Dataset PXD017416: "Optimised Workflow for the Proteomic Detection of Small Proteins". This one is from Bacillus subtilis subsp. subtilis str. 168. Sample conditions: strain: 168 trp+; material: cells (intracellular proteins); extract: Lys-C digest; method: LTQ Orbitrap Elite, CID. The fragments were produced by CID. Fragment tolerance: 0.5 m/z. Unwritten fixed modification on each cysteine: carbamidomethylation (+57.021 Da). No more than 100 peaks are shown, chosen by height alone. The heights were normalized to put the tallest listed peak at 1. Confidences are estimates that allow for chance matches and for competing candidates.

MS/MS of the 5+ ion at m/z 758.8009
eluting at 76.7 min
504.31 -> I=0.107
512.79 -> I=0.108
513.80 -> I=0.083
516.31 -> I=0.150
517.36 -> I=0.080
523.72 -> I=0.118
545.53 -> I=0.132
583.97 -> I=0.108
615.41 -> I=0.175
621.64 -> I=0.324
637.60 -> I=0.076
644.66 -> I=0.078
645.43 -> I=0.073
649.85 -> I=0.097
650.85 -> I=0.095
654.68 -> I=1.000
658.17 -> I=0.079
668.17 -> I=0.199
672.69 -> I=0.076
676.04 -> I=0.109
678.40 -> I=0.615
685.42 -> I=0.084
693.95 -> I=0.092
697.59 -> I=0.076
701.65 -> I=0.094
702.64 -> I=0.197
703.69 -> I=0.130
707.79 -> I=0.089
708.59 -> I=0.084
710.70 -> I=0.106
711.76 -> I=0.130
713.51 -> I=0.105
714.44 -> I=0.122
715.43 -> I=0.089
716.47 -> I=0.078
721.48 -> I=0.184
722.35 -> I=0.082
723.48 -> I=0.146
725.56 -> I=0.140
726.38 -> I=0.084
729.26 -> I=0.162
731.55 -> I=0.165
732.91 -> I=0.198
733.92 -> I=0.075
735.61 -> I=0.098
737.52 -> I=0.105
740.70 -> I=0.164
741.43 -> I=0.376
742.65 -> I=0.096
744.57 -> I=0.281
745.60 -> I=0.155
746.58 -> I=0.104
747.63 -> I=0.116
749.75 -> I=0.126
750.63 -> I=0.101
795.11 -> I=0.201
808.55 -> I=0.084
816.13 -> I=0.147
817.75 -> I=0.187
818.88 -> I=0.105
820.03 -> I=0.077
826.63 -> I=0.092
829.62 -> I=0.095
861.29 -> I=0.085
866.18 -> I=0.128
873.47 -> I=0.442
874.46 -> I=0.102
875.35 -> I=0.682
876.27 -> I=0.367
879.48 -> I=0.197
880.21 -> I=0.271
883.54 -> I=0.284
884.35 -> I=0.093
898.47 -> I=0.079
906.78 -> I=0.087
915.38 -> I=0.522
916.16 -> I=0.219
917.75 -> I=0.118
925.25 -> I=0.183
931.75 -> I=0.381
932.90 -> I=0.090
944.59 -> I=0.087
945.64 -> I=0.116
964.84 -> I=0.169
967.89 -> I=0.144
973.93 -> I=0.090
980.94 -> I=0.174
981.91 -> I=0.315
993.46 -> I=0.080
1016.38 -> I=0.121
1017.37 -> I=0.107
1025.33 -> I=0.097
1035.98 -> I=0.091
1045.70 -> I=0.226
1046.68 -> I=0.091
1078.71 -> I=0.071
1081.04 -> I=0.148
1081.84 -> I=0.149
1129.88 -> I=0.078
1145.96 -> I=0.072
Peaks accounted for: 516.31 = y5, 615.41 = y6, 744.57 = y7, 873.47 = y8, 944.59 = y9, 1045.70 = y10, 637.60 = y12++, 915.38 = y17++, 964.84 = y18++, 1078.71 = y20++, 875.35 = b17++, 981.91 = b19++, 1081.84 = b21++, 745.60 = y7 13C, 874.46 = y8 13C, 1046.68 = y10 13C
Putative IDs:
1. [Formyl]-LNGGAMRVPTPNVSLVDLVAELNQEVTAEEVNAALK: long shot, 35%
Observed mass: 3788.968 Da